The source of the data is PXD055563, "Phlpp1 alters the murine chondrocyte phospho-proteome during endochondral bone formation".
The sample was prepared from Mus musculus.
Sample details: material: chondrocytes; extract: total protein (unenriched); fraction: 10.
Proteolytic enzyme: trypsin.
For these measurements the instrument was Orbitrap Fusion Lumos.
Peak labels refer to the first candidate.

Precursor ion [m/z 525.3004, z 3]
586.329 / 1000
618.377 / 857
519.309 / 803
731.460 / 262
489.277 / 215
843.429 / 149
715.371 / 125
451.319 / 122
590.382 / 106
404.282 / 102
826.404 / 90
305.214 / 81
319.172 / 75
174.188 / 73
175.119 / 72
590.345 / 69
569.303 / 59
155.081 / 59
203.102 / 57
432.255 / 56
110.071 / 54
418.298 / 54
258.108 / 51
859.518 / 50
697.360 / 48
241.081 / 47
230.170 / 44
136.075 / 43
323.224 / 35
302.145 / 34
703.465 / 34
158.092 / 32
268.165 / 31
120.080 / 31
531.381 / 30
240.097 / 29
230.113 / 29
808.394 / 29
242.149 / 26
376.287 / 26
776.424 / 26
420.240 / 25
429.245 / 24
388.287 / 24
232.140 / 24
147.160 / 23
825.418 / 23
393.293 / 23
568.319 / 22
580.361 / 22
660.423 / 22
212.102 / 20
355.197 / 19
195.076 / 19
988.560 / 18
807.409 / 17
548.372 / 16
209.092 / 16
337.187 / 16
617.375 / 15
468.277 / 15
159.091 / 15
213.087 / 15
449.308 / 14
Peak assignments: 586.329 y6+, 618.377 b3+, 519.309 b2+, 731.460 b4+, 489.277 y5+, 843.429 y8+, 715.371 y7+, 590.382 a3+, 404.282 b1+, 826.404 y8-NH3+, 305.214 intact tag, 319.172 y3+, 175.119 y1+, 569.303 y6-NH3+, 155.081 int(PG), 432.255 y4+, 258.108 int(QE), 859.518 b5+, 697.360 y7-H2O+, 302.145 y3-NH3+, 703.465 a4+, 158.092 y1-NH3+, 268.165 int(PGL), 240.097 int(QE-H2O), 230.113 int(QE-CO), 242.149 int(IQ), 376.287 a1+, 232.140 y2+, 825.418 y8-H2O+, 568.319 y6-H2O+, 355.197 int(PGLS), 988.560 b6+
Suggested sequence: (tmtpro)-VDVIQEPGLSGR
Estimated confidence: near certain
Modified residues: a TMTpro tag on the N-terminus
Chemical formula: C62[13C]7H117N17[15N]2O22
Error: -0.2 ppm
Explained intensity: 81%
Protein's organism: Mus musculus
Measured neutral mass: 1572.879 Da
Residues whose order the peaks leave open: none